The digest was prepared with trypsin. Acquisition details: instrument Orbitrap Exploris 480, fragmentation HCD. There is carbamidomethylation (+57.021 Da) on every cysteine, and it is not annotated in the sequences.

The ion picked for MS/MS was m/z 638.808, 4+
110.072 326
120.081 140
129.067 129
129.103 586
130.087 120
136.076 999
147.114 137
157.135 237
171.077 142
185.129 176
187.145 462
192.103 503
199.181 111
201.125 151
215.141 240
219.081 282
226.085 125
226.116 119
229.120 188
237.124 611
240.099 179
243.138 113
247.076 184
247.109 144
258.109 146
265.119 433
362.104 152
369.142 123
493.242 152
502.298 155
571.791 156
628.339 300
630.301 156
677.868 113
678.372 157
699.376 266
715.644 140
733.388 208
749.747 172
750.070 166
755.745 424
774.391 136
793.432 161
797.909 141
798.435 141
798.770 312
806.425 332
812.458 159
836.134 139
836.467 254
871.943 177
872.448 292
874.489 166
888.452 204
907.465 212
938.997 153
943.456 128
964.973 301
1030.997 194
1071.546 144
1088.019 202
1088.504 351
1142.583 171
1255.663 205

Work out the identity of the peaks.
147.114 y1
493.242 y4
630.301 y5
943.456 y8
1071.546 y9
1142.583 y10
571.791 y10^2+
1255.663 y11
628.339 y11^2+
677.868 y12^2+
806.425 y14^2+
871.943 y15^2+
907.465 y16^2+
964.973 y17^2+
1088.019 y19^2+
265.119 b2
129.103 y1-H2O
130.087 y1-NH3
733.388 y13-NH3^2+
797.909 y14-NH3^2+
247.109 b2-H2O
237.124 a2
157.135 int(LA-CO)
185.129 int(LA)
187.145 int(TI-CO)
201.125 int(ID-CO)
215.141 int(TI)
219.081 int(DM-CO)
229.120 int(ID)
240.099 int(EQ-H2O)
247.076 int(DM)
258.109 int(EQ)
362.104 int(DMD)
110.072 imm H
136.076 imm Y
678.372 y12^2+ isotope
872.448 y15^2+ isotope

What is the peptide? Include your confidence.
- YTIDMDAMEQVLAKQNAHTMNK	99%

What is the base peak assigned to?
m/z 136.076 represents imm Y, namely the immonium ion of tyrosine.